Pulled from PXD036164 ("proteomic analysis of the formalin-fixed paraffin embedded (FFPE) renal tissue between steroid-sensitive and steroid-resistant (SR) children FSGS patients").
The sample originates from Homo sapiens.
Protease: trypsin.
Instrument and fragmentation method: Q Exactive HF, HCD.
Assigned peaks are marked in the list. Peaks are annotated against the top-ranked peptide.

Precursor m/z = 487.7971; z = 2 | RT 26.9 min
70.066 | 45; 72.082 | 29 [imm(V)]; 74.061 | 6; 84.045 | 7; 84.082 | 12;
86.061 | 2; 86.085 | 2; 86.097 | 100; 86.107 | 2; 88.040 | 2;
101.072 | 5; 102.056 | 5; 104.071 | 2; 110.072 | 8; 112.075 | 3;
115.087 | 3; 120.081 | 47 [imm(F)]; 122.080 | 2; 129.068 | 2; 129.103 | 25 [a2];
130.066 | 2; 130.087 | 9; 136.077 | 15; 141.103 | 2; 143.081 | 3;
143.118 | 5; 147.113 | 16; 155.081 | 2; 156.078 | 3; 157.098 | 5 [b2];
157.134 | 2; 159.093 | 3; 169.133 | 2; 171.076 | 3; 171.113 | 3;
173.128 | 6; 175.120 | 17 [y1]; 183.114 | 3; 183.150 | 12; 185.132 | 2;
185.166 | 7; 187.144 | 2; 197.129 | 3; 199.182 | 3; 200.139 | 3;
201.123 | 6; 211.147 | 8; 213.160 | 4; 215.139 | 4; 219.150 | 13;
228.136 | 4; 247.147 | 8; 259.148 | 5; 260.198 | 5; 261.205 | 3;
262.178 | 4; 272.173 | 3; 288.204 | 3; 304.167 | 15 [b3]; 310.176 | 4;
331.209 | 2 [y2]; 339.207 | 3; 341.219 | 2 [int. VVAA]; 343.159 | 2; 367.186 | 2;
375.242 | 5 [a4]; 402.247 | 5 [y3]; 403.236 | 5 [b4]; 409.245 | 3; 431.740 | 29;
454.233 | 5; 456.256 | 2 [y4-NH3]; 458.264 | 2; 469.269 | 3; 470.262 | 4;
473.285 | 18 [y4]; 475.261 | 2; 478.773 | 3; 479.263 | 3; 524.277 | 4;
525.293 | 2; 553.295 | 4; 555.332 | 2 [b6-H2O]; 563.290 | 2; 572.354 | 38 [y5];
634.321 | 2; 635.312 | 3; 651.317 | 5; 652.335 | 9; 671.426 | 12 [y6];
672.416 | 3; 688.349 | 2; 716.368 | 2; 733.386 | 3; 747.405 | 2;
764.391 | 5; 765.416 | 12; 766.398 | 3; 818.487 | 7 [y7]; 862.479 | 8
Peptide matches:
- GVFVVAAK(+27.99)R [highly likely, 90%]
Chemical formula: C45H75N13O11 | Calculated monoisotopic mass: 973.5709 Da | Bond coverage: 7 of 8 | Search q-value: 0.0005 | Taxon: Homo sapiens | Neutral mass: 973.580 Da | Stretches of unproven order: G1-V2